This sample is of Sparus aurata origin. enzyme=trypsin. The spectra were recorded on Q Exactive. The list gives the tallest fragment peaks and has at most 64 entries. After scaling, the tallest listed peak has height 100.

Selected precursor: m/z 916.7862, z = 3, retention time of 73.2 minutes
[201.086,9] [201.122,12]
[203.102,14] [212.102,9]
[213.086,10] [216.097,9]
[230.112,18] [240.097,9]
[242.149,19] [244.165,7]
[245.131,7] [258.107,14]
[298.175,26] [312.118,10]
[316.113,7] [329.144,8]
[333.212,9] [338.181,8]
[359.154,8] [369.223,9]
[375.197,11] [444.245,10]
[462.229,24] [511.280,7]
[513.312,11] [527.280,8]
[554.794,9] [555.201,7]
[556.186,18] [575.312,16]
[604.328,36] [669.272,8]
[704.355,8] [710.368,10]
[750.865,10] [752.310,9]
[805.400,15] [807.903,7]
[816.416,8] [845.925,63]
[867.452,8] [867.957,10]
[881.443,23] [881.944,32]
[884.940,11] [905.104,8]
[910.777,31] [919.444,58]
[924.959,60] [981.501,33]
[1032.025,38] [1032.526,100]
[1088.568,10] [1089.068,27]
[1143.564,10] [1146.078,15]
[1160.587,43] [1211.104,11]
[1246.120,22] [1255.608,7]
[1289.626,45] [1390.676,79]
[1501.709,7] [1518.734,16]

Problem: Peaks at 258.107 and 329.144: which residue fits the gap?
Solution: The match is alanine (A): gap 71.037, residue mass 71.037.

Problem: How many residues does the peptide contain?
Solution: 26 residues long.

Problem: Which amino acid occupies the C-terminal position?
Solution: Arginine, written R.

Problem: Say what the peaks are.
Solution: y(3)+ (369.22), y(9)++ (511.28), y(10)++ (554.79), y(11)++ (604.33), y(13)++ (710.37), y(16)++ (845.93), y(17)++ (881.44), y(18)++ (924.96), y(19)++ (981.50), y(20)++ (1032.03), y(21)++ (1088.57), y(22)++ (1146.08), y(24)++ (1246.12), b(2)+ (258.11), b(3)+ (329.14), b(2)-H2O+ (240.10), b(3)-NH3+ (312.12), b(5)-H2O+ (555.20), b(5)-NH3+ (556.19), b(6)-NH3+ (669.27), a(2)+ (230.11), prec-H2O+++ (910.78), internal-AED (316.11), y(17)++ isotope (881.94)

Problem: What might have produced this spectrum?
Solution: {"QEAEDLTLSAPSSPDVSPQSSPRPPR": "99%"}
Probably mixed in: TTLQTEQLNTELSAER (2+), giving b(2)+ (203.10), y(3)+ (375.20), b(4)+ (444.25), y(4)+ (462.23), y(5)+ (575.31), y(6)+ (704.36), y(7)+ (805.40), y(8)+ (919.44), y(9)+ (1032.53), y(10)+ (1160.59), y(11)+ (1289.63), y(12)+ (1390.68), y(13)+ (1518.73)